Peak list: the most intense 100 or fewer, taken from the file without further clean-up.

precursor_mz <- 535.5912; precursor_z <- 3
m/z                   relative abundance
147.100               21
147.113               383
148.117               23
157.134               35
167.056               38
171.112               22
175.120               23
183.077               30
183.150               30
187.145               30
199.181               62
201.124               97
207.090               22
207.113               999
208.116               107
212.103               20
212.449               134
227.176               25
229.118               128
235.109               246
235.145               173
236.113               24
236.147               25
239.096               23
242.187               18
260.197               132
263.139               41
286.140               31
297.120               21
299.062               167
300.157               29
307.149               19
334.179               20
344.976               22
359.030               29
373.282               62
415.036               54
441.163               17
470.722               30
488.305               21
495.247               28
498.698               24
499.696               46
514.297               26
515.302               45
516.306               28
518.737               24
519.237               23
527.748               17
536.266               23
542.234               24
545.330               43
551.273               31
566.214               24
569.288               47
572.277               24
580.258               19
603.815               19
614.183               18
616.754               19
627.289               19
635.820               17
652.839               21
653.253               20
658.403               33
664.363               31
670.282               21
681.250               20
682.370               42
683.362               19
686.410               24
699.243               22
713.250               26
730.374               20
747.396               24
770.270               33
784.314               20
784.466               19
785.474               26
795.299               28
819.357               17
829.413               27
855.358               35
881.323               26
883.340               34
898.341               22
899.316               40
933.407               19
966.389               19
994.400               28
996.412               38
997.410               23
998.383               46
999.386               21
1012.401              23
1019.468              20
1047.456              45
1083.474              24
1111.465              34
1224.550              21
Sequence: AYVEANQM[+15.9949]LGDLIK with an aluminium ion in place of three protons (+23.958 Da); the site is not settled, 90%
Source protein: Pyruvate carboxylase, mitochondrial (PC, P11498); Location: 893-906; Observed mass: 1603.752 Da
Peak assignments:
| m/z | ion |
|---|---|
| 147.11 | y1+ |
| 148.12 | y1+ 13C |
| 171.11 | int. LG |
| 187.15 | y3++ |
| 199.18 | int. LI-CO |
| 201.12 | int. VE-CO |
| 207.11 | a2+ |
| 208.12 | a2+ 13C |
| 227.18 | int. LI |
| 229.12 | int. VE |
| 235.11 | b2+ |
| 235.15 | int. YV-CO |
| 236.11 | b2+ 13C |
| 236.15 | int. YV-CO 13C |
| 242.19 | y2-H2O+ |
| 260.20 | y2+ |
| 263.14 | int. YV |
| 300.16 | int. VEA |
| 334.18 | b3+ |
| 373.28 | y3+ |
| 470.72 | y8-NH3++ |
| 495.25 | y4-NH3+ |
| 527.75 | y9-NH3++ |
| 551.27 | y5-H2O+ |
| 569.29 | y5+ |
| 627.29 | y11-H2O++ |
| 664.36 | y6-H2O+ |
| 682.37 | y6+ |
| 829.41 | y7+ |
| 1019.47 | b9-NH3+ |

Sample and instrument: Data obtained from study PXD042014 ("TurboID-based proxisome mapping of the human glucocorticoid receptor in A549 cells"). The sample originates from Homo sapiens. Sample details: strain: A549; material: cells; extract: streptavidin pull-down of biotinylated proteins. The digest was prepared with trypsin. The fragmentation method was HCD, and the measurements were made on Q Exactive HF.